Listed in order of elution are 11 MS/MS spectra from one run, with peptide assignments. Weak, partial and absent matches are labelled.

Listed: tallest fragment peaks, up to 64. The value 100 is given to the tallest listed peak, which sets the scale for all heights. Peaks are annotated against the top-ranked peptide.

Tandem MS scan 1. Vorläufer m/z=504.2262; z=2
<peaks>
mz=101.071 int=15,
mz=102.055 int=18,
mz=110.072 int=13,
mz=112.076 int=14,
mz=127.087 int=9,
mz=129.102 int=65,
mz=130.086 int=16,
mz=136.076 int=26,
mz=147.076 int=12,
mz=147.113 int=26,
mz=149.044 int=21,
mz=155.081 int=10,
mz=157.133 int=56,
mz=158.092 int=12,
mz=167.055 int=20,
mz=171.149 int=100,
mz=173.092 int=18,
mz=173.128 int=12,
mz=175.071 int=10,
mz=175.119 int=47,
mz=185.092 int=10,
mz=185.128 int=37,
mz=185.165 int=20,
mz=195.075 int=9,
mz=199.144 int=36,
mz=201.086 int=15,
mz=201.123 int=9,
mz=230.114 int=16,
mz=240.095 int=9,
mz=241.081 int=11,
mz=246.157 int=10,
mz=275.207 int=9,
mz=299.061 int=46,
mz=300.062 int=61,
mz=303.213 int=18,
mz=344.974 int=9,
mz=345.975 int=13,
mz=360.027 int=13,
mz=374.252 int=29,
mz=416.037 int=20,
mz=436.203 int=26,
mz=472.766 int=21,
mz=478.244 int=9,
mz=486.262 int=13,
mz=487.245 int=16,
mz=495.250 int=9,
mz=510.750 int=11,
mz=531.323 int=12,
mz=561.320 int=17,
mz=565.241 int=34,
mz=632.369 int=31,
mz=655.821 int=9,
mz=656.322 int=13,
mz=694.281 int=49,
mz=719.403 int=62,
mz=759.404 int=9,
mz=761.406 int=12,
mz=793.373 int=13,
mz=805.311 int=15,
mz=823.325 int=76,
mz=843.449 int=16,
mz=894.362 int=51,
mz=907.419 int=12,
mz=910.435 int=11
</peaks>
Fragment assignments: y6 at 823.325 | a2 at 157.133 | y7 at 894.362 | y5 at 694.281 | y1 at 175.119 | b2 at 185.128 | y4 at 565.241 | y3 at 436.203 | E immonium at 102.055 | y6-H2O at 805.311 | y1-NH3 at 158.092
Best match: LAEEESC(pam)R, medium

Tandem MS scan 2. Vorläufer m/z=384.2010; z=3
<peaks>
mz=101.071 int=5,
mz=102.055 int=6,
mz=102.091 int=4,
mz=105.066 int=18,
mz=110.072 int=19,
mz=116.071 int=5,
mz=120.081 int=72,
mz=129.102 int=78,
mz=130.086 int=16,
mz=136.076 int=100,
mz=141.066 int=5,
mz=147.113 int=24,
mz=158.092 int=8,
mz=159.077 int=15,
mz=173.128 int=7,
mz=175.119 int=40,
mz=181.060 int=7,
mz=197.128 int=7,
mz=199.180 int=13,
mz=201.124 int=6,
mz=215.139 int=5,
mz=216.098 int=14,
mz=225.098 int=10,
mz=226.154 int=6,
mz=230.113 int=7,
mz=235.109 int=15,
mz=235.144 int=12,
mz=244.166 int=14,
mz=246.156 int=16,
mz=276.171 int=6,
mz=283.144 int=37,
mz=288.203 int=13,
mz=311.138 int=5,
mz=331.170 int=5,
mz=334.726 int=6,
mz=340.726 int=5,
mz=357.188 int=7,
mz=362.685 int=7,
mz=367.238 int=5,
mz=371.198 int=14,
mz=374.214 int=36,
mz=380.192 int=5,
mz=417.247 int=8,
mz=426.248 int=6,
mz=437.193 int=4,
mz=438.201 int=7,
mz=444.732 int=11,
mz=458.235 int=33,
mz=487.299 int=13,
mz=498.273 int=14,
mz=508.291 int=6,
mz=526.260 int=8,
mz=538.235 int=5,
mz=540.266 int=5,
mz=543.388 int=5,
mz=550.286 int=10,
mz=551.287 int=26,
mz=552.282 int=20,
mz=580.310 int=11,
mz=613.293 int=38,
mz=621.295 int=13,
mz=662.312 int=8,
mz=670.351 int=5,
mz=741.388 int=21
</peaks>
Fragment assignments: Y immonium at 136.076 | y1-H2O at 129.102 | F immonium at 120.081 | y5 at 613.293 | y1 at 147.113 | y6 at 741.388 | H immonium at 110.072 | y1-NH3 at 130.086 | y2 at 244.166 | y6++ at 371.198 | a2 at 235.144 | y7++ at 444.732 | y8++ at 526.260 | y6-NH3++ at 362.685 | y2-H2O at 226.154 | y3-NH3 at 380.192
Best match: VYFKDTH(ox)PK, medium

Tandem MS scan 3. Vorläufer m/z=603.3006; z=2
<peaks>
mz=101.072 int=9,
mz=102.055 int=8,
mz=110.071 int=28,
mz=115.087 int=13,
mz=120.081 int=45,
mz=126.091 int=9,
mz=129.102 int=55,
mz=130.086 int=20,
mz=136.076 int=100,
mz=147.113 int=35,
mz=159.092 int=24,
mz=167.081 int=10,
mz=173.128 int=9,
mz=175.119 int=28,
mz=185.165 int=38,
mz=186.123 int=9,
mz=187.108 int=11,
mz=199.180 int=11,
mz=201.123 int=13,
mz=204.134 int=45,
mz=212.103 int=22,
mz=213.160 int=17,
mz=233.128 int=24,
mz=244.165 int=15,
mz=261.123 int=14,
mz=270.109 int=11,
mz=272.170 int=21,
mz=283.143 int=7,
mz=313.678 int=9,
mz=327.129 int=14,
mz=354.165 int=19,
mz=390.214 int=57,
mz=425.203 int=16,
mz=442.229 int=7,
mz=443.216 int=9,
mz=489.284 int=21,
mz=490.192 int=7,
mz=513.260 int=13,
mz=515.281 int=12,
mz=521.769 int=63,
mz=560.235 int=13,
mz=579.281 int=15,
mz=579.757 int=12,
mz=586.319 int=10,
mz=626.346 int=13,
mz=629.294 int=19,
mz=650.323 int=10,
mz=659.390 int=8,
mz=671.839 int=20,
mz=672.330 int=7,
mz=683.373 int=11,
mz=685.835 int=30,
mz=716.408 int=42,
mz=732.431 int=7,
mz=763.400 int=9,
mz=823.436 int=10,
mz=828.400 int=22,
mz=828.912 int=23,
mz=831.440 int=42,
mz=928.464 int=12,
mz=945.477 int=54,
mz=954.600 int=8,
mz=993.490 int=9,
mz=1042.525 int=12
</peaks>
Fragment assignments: Y immonium at 136.076 | y10++ at 521.769 | y3 at 390.214 | y1-H2O at 129.102 | y9 at 945.477 | y2 at 204.134 | y7 at 716.408 | y8 at 831.440 | internal-IV-CO at 185.165 | y1 at 147.113 | a2 at 233.128 | W immonium at 159.092 | internal-PN at 212.103 | y4 at 489.284 | y1-NH3 at 130.086 | internal-IV at 213.160 | b2 at 261.123 | internal-PNN(deam) at 327.129 | y10-NH3++ at 513.260 | y10 at 1042.525 | y2-NH3 at 187.108 | y2-H2O at 186.123 | y6 at 659.390 | b4 at 490.192
Best match: YPNN(deam)GGIVWGK, high
Chemical formula: C56H80N14O16
Monoisotopic mass: 1204.5877 Da
Precursor error: -0.9 ppm
Explained intensity: 57%
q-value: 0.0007

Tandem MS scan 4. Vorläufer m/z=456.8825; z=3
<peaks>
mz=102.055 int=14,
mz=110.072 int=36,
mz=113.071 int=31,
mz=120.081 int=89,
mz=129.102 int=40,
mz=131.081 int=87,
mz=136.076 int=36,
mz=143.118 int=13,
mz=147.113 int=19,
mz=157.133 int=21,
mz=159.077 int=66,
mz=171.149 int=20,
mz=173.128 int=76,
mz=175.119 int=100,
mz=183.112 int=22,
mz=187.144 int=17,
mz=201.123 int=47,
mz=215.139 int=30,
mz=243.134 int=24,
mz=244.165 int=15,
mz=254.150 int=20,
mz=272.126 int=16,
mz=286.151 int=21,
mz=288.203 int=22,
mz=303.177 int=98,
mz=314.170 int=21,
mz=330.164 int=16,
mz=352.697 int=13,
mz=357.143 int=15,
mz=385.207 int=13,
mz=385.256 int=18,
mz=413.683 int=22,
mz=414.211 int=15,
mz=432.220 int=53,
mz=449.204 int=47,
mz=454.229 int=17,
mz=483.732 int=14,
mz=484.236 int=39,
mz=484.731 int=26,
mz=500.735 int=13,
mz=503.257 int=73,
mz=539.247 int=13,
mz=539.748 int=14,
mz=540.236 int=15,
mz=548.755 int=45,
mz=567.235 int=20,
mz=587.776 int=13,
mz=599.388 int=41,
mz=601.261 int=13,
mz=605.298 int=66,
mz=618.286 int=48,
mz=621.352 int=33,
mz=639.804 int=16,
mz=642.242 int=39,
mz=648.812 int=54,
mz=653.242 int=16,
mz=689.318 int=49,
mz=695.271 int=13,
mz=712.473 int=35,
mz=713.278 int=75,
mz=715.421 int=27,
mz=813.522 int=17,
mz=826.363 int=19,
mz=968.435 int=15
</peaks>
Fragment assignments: y1 at 175.119 | y2 at 303.177 | a2 at 131.081 | internal-SL-CO at 173.128 | y6 at 713.278 | y4 at 503.257 | b2 at 159.077 | y3 at 432.220 | internal-SL at 201.123 | y8++ at 449.204 | y5 at 642.242 | internal-LE-CO at 215.139 | internal-LE at 243.134 | y7++ at 413.683 | internal-SL-H2O at 183.112 | internal-LEA at 314.170 | y2-NH3 at 286.151 | b3-H2O at 254.150 | y7 at 826.363 | b5-H2O at 454.229 | internal-SLE at 330.164 | internal-EAA at 272.126 | y9 at 968.435 | a3 at 244.165 | y3-H2O at 414.211 | y10-H2O++ at 540.236 | y6++ at 357.143 | E immonium at 102.055 | internal-LEAA at 385.207 | y6-H2O at 695.271
Best match: ASLEAAIADAEQR with an aluminium ion in place of three protons (+23.958 Da) (unlocalised), fairly high

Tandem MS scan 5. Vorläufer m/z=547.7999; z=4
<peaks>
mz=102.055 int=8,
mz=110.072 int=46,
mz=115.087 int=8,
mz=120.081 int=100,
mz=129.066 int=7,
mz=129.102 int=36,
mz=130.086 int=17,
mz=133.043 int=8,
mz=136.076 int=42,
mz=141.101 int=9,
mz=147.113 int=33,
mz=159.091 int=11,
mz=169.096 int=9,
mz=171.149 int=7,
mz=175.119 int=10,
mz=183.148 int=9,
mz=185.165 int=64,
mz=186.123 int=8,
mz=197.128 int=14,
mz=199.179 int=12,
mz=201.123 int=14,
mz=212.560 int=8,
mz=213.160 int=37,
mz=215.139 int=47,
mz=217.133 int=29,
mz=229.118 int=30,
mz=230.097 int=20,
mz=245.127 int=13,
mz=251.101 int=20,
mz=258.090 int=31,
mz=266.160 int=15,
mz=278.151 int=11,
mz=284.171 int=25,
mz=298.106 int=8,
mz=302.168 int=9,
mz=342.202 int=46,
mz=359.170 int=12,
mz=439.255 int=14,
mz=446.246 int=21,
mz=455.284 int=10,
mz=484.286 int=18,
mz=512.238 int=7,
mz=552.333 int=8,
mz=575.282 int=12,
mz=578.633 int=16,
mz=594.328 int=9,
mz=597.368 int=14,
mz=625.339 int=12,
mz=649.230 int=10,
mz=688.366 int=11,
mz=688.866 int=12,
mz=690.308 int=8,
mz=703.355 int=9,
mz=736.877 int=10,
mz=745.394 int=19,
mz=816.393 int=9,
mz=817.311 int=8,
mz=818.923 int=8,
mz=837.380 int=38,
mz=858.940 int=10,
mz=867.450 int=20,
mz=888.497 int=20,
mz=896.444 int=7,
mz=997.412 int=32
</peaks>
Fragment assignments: F immonium at 120.081 | a2 at 185.165 | H immonium at 110.072 | b3 at 342.202 | Y immonium at 136.076 | b2 at 213.160 | y1-H2O at 129.102 | y1 at 147.113 | internal-VE at 229.118 | internal-PF-CO at 217.133 | y2 at 284.171 | y14++ at 867.450 | y7 at 888.497 | y12++ at 745.394 | y4 at 484.286 | y1-NH3 at 130.086 | y14+++ at 578.633 | y2-H2O at 266.160 | internal-VEIP at 439.255 | y5 at 597.368 | internal-LS at 201.123 | internal-PF at 245.127 | y11++ isotope at 688.866 | internal-PFN at 359.170 | y11++ at 688.366 | y14-NH3++ at 858.940 | y12-NH3++ at 736.877 | b4 at 455.284 | y9++ at 594.328 | y13++ at 818.923 | b5 at 552.333 | E immonium at 102.055
Best match: IVEIPFNSTNK(cam)YQLSIHK, medium

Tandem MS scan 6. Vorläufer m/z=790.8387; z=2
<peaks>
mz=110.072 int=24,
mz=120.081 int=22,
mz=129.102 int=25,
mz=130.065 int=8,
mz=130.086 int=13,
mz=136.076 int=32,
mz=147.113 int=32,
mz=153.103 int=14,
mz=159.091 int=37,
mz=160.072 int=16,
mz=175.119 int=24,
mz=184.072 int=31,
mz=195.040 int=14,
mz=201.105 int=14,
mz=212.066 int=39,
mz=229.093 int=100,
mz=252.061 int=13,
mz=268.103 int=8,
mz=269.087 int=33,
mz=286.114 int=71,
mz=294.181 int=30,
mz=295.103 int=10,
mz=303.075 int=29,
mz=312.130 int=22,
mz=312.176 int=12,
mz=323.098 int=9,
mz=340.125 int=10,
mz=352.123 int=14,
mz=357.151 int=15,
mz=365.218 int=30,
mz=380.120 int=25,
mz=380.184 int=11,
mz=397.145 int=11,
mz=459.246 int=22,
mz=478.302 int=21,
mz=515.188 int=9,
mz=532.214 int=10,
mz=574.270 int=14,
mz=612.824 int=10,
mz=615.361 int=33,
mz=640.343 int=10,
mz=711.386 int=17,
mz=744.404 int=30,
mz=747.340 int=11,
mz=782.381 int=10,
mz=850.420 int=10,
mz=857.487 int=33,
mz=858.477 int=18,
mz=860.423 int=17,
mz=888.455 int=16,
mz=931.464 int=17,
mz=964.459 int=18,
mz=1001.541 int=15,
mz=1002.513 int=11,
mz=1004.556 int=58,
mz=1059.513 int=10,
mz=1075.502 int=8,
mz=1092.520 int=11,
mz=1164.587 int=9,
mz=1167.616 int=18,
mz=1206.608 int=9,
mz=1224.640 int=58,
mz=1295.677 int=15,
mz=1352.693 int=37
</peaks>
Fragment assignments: W immonium at 159.091 | Y immonium at 136.076 | b2 at 303.075 | y1 at 175.119 | H immonium at 110.072 | F immonium at 120.081 | y3 at 459.246 | y7 at 964.459 | y4 at 574.270 | y2 at 312.176 | y8 at 1092.520 | y6 at 850.420 | y8-NH3 at 1075.502
Best match: (fo)-NC(cam)WQNYLDFHR, medium

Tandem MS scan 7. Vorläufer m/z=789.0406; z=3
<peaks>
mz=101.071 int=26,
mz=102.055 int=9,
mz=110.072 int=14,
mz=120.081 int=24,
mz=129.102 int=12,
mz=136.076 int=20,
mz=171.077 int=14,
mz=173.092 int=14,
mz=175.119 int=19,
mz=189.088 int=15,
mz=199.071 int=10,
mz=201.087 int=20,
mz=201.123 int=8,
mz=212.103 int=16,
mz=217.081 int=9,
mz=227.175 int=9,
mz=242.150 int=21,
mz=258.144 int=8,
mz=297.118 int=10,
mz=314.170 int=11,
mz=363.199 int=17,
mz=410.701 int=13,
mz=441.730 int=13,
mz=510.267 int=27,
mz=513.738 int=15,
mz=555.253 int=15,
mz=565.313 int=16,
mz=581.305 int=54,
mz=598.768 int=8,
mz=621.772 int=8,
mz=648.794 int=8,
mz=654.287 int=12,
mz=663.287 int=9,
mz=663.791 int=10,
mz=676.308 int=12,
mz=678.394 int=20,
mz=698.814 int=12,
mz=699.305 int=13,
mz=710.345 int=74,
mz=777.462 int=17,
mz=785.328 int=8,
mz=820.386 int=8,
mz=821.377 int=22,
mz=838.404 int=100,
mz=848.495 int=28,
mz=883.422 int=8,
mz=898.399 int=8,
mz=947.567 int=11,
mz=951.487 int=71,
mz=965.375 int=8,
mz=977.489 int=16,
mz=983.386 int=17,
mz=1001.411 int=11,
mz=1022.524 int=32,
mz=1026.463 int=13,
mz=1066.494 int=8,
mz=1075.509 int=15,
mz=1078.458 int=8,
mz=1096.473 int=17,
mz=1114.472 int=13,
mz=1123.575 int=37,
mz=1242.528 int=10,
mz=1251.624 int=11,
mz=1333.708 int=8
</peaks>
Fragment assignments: y7 at 838.404 | y6 at 710.345 | y8 at 951.487 | y5 at 581.305 | y10 at 1123.575 | y9 at 1022.524 | y4 at 510.267 | Q immonium at 101.071 | F immonium at 120.081 | y7-NH3 at 821.377 | internal-LQ at 242.150 | internal-EA at 201.087 | Y immonium at 136.076 | y1 at 175.119 | b8-H2O at 983.386 | y3 at 363.199 | b9-H2O at 1096.473 | a2 at 189.088 | H immonium at 110.072 | internal-TA at 173.092 | y7-H2O++ at 410.701 | b12-NH3++ at 699.305 | b9 at 1114.472 | b12-H2O++ at 698.814 | y11 at 1251.624 | b11-H2O++ isotope at 663.791 | b10 at 1242.528 | b2-H2O at 199.071 | b11-H2O++ at 663.287 | a1 at 102.055 | b2 at 217.081 | b10++ at 621.772 | internal-SL at 201.123 | y18-NH3++ at 1066.494 | y7-H2O at 820.386
Best match: ESPYDH(cam)QSLQTALQEAFTSR, medium / ESPYD(cam)HQSLQTALQEAFTSR, very low
The doubt is over which residue is modified.

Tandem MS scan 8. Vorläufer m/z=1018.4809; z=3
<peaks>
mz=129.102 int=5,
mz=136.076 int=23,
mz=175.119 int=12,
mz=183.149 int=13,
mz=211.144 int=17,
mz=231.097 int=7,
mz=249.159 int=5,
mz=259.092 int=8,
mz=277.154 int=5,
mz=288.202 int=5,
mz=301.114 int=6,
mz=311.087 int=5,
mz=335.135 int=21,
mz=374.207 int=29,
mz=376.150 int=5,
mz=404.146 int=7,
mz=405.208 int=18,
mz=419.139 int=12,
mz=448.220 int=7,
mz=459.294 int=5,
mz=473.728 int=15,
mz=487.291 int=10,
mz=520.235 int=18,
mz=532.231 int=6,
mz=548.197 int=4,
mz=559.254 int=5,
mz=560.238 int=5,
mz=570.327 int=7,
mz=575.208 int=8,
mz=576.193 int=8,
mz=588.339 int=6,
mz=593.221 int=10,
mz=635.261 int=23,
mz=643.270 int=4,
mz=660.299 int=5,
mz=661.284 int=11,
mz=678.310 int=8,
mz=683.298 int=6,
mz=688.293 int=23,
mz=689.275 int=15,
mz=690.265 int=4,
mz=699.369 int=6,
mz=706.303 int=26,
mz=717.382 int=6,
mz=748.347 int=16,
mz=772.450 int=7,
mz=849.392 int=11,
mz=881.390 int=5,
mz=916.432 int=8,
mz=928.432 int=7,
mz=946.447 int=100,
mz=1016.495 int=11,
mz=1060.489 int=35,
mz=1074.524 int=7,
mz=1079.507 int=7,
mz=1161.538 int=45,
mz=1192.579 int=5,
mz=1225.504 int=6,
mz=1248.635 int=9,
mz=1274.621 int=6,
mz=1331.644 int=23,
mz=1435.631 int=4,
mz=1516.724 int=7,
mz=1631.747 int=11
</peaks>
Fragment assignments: y8 at 946.447 | y10 at 1161.538 | y9 at 1060.489 | internal-PIY at 374.207 | b6 at 706.303 | y5 at 635.261 | y12 at 1331.644 | Y immonium at 136.076 | b6-H2O at 688.293 | internal-YGN at 335.135 | y3 at 405.208 | y4 at 520.235 | internal-IP at 211.144 | y6 at 748.347 | y8++ at 473.728 | b6-NH3 at 689.275 | internal-IP-CO at 183.149 | y1 at 175.119 | y7 at 849.392 | y15 at 1631.747 | b5 at 593.221 | internal-IPIY at 487.291 | a6 at 678.310 | b2 at 259.092 | b5-NH3 at 576.193 | b8 at 916.432 | b5-H2O at 575.208 | b9 at 1079.507 | internal-YGNI at 448.220 | b3-H2O at 404.146 | a2 at 231.097 | y8-H2O at 928.432 | y14 at 1516.724 | y11 at 1274.621 | internal-PIYIT at 588.339 | internal-N(deam)GQ at 301.114 | internal-PIYITE at 717.382 | b10 at 1192.579 | internal-IY-CO at 249.159 | internal-IY at 277.154
Best match: EEYGNIPIYITEN(deam)GQGLTNPTLDDTER, fairly high
Chemical formula: C131H201N33O51
Monoisotopic mass: 3052.4149 Da
Precursor error: +1.9 ppm
Explained intensity: 81%
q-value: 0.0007

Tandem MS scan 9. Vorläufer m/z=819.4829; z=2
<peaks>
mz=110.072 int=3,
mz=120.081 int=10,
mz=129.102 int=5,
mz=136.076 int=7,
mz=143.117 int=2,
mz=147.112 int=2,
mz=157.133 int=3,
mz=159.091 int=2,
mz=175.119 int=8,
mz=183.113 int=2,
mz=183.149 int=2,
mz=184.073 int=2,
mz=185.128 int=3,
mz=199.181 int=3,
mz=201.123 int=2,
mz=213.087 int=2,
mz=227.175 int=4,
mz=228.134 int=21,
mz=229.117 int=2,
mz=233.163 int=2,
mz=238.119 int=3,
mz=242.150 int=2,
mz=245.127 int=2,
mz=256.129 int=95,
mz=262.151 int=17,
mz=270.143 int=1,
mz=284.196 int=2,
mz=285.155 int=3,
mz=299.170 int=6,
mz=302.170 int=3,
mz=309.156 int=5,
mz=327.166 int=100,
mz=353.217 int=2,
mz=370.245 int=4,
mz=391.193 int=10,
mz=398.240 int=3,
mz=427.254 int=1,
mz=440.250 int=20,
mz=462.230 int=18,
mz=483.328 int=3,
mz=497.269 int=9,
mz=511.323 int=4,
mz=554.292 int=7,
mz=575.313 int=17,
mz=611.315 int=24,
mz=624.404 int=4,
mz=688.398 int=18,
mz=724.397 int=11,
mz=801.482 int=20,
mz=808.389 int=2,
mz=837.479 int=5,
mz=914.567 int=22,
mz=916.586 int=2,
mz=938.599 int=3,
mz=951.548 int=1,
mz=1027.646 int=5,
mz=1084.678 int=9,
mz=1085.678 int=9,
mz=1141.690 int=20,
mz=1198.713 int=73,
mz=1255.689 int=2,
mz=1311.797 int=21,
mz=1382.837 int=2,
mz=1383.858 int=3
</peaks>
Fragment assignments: b3 at 327.166 | b2 at 256.129 | y12 at 1198.713 | b7 at 611.315 | y8 at 914.567 | y13 at 1311.797 | a2 at 228.134 | b4 at 440.250 | y7 at 801.482 | y11 at 1141.690 | y6 at 688.398 | y4 at 462.230 | y2 at 262.151 | y5 at 575.313 | b8 at 724.397 | y3 at 391.193 | y10 isotope at 1085.678 | b5 at 497.269 | y10 at 1084.678 | y1 at 175.119 | b6 at 554.292 | a3 at 299.170 | y9 at 1027.646 | b9 at 837.479 | b3-H2O at 309.156 | internal-LL at 227.175 | internal-LA at 185.128 | internal-LGGG at 285.155 | internal-LA-CO at 157.133 | internal-LL-CO at 199.181 | b2-H2O at 238.119 | y14 at 1382.837 | internal-ALG at 242.150 | internal-GLL at 284.196 | y2-NH3 at 245.127 | internal-LLAE at 427.254
Best match: (fo)-NLALGGGLLLLLAESR, fairly high
Chemical formula: C73H128N20O22
Monoisotopic mass: 1636.9512 Da
Precursor error: +0.0 ppm
Explained intensity: 88%
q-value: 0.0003

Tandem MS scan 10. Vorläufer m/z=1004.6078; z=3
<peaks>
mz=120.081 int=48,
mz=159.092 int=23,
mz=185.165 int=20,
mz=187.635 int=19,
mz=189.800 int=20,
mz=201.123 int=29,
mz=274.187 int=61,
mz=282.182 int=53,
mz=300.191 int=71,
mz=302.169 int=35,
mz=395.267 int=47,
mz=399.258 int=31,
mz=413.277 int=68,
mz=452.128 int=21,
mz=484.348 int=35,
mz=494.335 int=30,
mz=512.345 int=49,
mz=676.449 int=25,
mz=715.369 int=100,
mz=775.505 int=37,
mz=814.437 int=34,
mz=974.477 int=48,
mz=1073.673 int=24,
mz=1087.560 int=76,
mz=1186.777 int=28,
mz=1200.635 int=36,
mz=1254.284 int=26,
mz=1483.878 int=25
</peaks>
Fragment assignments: y6 at 715.369 | y9 at 1087.560 | b3 at 300.191 | b4 at 413.277 | y2 at 274.187 | b3-H2O at 282.182 | b5 at 512.345 | y8 at 974.477 | b4-H2O at 395.267 | y10 at 1200.635 | a5 at 484.348 | y7 at 814.437 | internal-VSLV at 399.258 | b5-H2O at 494.335 | internal-SL at 201.123 | a2 at 185.165
Best match: LVSLVPPLLLAAVGLAGLLLLC(cam)VPTQDVR with an M+1 precursor, fairly high
Chemical formula: C140H244N34O36S
Monoisotopic mass: 3009.8028 Da
Explained intensity: 70%
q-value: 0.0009

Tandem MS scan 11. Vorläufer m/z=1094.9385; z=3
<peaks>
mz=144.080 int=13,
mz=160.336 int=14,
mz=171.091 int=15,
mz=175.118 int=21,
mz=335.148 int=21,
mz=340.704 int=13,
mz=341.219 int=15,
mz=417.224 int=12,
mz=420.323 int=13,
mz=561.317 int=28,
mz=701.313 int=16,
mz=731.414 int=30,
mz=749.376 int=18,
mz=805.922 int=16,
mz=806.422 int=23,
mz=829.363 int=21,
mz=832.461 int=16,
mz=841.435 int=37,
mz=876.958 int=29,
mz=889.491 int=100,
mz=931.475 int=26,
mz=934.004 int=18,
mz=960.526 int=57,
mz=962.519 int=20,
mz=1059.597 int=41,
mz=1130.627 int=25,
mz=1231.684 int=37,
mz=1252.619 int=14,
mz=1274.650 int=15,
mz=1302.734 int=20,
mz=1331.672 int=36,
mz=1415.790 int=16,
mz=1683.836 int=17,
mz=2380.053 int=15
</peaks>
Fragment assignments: y8 at 889.491 | y9 at 960.526 | y10 at 1059.597 | y12 at 1231.684 | y6 at 731.414 | y4 at 561.317 | y11 at 1130.627 | y1 at 175.118 | y2 at 335.148 | b10 at 829.363 | y13 at 1302.734 | y7 at 832.461 | b8 at 701.313 | y14 at 1415.790 | internal-GGII at 341.219 | b15-H2O at 1252.619
Best match: ESPSTAGAGATGGIIGGIIAAIIATAVAGTGILIC(cam)R with an M+2 precursor, fairly high
Chemical formula: C142H246N40O46S
Monoisotopic mass: 3279.7861 Da
Explained intensity: 58%

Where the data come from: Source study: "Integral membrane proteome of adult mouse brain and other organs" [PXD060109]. This one is from Mus musculus. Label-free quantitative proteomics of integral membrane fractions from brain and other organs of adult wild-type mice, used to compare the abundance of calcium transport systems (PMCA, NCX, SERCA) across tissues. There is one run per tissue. Conditions of this sample: genotype: wild type; material: intestine; extract: integral membrane fraction (carbonate-extracted); time: adult. Peptides were generated by digestion with trypsin.